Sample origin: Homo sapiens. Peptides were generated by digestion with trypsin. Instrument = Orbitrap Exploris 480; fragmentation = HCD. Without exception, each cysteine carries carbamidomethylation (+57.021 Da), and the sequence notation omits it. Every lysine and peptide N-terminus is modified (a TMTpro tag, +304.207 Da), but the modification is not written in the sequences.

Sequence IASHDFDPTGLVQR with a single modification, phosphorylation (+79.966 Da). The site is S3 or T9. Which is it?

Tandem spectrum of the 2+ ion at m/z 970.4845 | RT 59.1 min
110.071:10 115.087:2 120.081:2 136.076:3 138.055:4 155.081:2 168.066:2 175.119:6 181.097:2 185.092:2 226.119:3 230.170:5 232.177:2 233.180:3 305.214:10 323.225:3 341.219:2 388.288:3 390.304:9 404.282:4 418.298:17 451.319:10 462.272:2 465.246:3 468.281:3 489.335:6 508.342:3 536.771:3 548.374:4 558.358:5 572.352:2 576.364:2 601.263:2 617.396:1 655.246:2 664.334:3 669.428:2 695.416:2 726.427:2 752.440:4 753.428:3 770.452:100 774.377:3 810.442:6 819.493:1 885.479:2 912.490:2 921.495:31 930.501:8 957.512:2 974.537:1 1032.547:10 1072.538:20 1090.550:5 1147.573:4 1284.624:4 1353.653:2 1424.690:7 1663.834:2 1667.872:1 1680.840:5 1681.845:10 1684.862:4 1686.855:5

The modified residue is S3: IAS(+79.97)HDFDPTGLVQR. The signal assigned to y7 at 770.452, y9 at 1032.547 and y11 at 1284.624 is compatible with S3 and not with T9.

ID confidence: secure
Marked peaks:
- y7, 770.452
- parent-98(2+), 921.495
- b7-98, 1072.538
- b1, 418.298
- intact tag, 305.214
- immonium H, 110.071
- y9, 1032.547
- a1, 390.304
- y13-98, 1424.690
- y1, 175.119
- b5-98, 810.442
- b2, 489.335
- b3-98, 558.358
- y11, 1284.624
- y7-18, 752.440
- y10, 1147.573
- y7-17, 753.428
- int(PTGLV), 468.281
- b7-98(2+), 536.771
- b10-98(2+), 664.334
- y12-98, 1353.653
- y5, 572.352
- y8, 885.479
- immonium F, 120.081
- b4-98, 695.416
- b6-98, 957.512
- int(LVQ), 341.219
- b13-98, 1667.872